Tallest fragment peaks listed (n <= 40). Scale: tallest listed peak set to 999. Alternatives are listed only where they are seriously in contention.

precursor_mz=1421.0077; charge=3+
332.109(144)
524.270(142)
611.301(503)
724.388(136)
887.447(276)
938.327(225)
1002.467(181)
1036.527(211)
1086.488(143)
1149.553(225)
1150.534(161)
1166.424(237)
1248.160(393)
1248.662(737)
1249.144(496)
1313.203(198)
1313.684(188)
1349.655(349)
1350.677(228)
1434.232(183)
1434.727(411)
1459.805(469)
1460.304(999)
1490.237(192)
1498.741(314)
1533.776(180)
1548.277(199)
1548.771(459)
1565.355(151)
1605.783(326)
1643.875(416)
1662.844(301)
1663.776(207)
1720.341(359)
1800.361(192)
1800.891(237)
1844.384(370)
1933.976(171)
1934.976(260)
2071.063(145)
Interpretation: LMSDESC[Carbamidomethyl]DLDVENEEPLTLHGTLEALSLFDYISTFEK
ID confidence: probable, 90%
PTMs: carbamidomethylation on C7
Precursor mass error: +8.4 ppm
Intensity explained: 57%
Backbone bonds with an ion: 17 of 36
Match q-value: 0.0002
Measured neutral mass: 4260.001 Da
Peak assignments: 332.109 is int. SDE | 524.270 is y4 | 611.301 is y5 | 724.388 is y6 | 887.447 is y7 | 938.327 is b8 | 1002.467 is y8 | 1149.553 is y9 | 1166.424 is b10 | 1248.160 is y22++ | 1248.662 is y22++ M+1 | 1349.655 is y11 | 1434.232 is y25++ | 1434.727 is y25++ M+1 | 1490.237 is y26-NH3++ | 1498.741 is y26++ | 1533.776 is y13 | 1548.277 is y27++ | 1548.771 is y27++ M+1 | 1605.783 is y28++ | 1662.844 is y14 | 1933.976 is y17 | 1934.976 is y17 M+1 | 2071.063 is y18

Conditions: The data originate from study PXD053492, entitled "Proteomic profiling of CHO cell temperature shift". Sample origin: Cricetulus griseus. Peptides were generated by digestion with trypsin. Instrument and fragmentation method: Orbitrap Eclipse, HCD.